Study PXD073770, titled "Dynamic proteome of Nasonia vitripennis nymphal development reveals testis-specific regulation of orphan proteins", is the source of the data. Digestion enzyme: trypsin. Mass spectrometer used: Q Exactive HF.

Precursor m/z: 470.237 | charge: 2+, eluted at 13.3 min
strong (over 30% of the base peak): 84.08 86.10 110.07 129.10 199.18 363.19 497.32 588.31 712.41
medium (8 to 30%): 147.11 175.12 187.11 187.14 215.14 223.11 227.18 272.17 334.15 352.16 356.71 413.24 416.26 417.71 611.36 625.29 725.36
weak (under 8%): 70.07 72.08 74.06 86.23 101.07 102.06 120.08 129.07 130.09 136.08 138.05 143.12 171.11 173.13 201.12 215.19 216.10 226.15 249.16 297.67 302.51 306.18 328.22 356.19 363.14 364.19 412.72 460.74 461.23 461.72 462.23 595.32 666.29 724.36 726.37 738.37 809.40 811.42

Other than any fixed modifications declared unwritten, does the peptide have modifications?
No, none.

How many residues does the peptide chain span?
A total of 8 residues.

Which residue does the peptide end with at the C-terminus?
Arginine, i.e. R.

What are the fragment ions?
175.12 -> y1 | 416.26 -> y3 | 588.31 -> y5 | 725.36 -> y6 | 363.19 -> y6(2+) | 412.72 -> y7(2+) | 352.16 -> b3 | 334.15 -> b3-H2O | 187.11 -> a2 | 461.23 -> parent-H2O(2+) | 461.72 -> parent-NH3(2+) | 72.08 -> immonium V | 86.10 -> immonium L/I | 101.07 -> immonium Q | 110.07 -> immonium H

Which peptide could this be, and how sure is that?
DVHGDLQR - highly likely
Looks chimeric with: IITNPKPR, charge 2, m/z 469.79; its peaks: 227.18 -> b2 | 272.17 -> y2 | 328.22 -> b3 | 497.32 -> y4 | 611.36 -> y5 | 712.41 -> y6